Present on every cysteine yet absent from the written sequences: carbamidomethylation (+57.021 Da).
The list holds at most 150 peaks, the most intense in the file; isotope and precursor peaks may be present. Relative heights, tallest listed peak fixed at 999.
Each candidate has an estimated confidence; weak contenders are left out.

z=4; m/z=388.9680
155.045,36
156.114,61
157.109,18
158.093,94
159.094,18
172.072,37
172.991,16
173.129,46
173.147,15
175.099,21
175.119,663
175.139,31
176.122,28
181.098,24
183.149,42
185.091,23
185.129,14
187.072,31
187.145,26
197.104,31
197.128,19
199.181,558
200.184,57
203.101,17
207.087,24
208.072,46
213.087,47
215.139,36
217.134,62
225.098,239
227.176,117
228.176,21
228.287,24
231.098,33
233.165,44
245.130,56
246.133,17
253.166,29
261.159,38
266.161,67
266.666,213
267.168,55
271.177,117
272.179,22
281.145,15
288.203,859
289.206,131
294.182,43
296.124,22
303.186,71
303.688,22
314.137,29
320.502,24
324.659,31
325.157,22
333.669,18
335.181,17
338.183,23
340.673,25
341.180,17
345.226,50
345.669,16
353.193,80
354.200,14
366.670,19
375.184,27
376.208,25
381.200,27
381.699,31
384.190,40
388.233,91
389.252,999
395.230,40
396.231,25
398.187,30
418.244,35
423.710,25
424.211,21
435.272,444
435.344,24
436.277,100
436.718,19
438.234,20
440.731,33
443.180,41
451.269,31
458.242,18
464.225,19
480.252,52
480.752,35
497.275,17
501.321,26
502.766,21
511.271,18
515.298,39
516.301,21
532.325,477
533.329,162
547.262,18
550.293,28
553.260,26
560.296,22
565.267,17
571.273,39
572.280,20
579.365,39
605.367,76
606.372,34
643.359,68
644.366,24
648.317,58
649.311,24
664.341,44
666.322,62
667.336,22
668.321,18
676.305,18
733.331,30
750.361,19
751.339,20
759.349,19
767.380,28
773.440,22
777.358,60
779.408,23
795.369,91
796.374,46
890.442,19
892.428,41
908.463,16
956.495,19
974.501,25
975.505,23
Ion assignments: 175.119 = y1 +R; 288.203 = y2 +L; 435.272 = y3 +F; 532.325 = y4 +P; 266.666 = y4++; 974.501 = y8; 227.176 = b2 +LI; 451.269 = b4 +SH; 579.365 = b5 +K; 511.271 = b9++; 341.180 = b9+++; 157.109 = y1-H2O; 158.093 = y1-NH3; 271.177 = y2-NH3; 418.244 = y3-NH3; 515.298 = y4-NH3; 643.359 = y5-H2O; 956.495 = y8-H2O; 217.134 = b4-H2O++; 773.440 = b7-H2O; 438.234 = b8-NH3++; 502.766 = b9-NH3++; 199.181 = a2; 185.091 = int(PD-CO); 197.104 = int(SH-CO); 207.087 = int(SH-H2O); 213.087 = int(PD); 225.098 = int(SH); 231.098 = int(TE); 233.165 = int(FL-CO); 245.130 = int(PF); 261.159 = int(FL); 266.161 = int(HK); 296.124 = int(PDT-H2O); 314.137 = int(PDT); 335.181 = int(SHK-H2O); 338.183 = int(ISH); 353.193 = int(SHK); 443.180 = int(PDTE); 159.094 = y1-NH3 iso1; 176.122 = y1 iso1; 200.184 = a2 iso1; 246.133 = int(PF) iso1; 267.168 = y4++ iso1; 272.179 = y2-NH3 iso1; 289.206 = y2 iso1; 354.200 = int(SHK) iso1; 436.277 = y3 iso1; 516.301 = y4-NH3 iso1; 533.329 = y4 iso1; 644.366 = y5-H2O iso1; 975.505 = y8 iso1
Shortlist:
* LISHKPDTEPFLR - 0.99
Modified residues: none | Precursor error: +1.3 ppm | Explained intensity: 61% | Backbone bonds with an ion: 7 of 12 | Precursor neutral mass: 1551.843 Da | Order not fixed by the main ion series: S3-H4, P6-E9

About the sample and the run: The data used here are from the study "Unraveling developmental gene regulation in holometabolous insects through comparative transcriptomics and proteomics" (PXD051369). The biological material was derived from Bombyx mori. Recorded for this sample: material: whole animal; time: egg, freshly laid (white); stage: egg. Proteins were subjected to digestion with trypsin. Fragment spectra were generated by HCD and measured on Orbitrap Exploris 480.